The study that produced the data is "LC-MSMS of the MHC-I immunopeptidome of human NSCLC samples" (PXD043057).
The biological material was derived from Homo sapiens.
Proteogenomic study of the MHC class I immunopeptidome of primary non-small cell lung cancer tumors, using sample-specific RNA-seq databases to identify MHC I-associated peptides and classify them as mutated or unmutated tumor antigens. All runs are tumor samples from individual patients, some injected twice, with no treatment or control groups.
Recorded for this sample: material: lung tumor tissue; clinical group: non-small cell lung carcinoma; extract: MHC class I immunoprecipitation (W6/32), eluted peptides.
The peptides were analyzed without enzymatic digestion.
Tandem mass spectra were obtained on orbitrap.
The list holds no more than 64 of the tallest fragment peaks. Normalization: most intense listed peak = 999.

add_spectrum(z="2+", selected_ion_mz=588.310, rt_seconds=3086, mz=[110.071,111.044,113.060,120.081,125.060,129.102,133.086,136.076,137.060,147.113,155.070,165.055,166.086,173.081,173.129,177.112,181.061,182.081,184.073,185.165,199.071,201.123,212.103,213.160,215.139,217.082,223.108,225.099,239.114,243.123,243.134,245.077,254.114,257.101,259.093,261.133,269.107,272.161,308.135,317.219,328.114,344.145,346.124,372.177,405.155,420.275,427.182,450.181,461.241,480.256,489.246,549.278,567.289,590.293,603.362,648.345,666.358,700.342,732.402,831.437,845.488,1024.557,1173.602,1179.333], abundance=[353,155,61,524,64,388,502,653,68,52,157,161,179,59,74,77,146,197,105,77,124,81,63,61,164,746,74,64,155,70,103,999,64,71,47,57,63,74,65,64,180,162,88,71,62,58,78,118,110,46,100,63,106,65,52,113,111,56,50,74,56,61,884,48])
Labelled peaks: 182.081 -> y1 +Y, 450.181 -> y3 +HM, 243.134 -> b2 +IE, 372.177 -> b3 +E, 845.488 -> b7-H2O, 215.139 -> a2, 110.071 -> imm(H), 136.076 -> imm(Y)
Match: IEELLKHMY (0.80)